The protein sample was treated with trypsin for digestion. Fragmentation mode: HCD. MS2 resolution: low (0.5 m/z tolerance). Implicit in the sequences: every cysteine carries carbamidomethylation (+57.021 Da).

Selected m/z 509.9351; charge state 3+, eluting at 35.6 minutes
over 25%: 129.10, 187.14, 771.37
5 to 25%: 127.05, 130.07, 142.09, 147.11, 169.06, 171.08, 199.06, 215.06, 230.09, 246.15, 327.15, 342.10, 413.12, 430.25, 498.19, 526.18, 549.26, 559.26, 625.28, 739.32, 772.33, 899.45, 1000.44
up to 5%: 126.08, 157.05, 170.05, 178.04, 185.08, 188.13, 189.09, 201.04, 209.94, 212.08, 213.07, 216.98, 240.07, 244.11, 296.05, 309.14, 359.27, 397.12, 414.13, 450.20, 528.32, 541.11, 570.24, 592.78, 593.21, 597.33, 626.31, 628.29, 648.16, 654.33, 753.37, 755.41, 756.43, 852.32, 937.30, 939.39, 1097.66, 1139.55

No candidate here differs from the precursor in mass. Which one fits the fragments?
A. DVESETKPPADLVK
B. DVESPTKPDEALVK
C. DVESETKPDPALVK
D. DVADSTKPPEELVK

B fits best.

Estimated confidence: high
Fragment matches: 147.11 = y1; 246.15 = y2; 359.27 = y3; 430.25 = y4; 559.26 = y5; 771.37 = y7; 899.45 = y8; 450.20 = y8^2; 1000.44 = y9; 1097.66 = y10; 549.26 = y10^2; 592.78 = y11^2; 215.06 = b2; 528.32 = b5; 129.10 = y1-18; 753.37 = y7-18; 413.12 = b4-18; 739.32 = b7-18; 187.14 = a2; 414.13 = b4-18 M+1; 772.33 = y7 M+1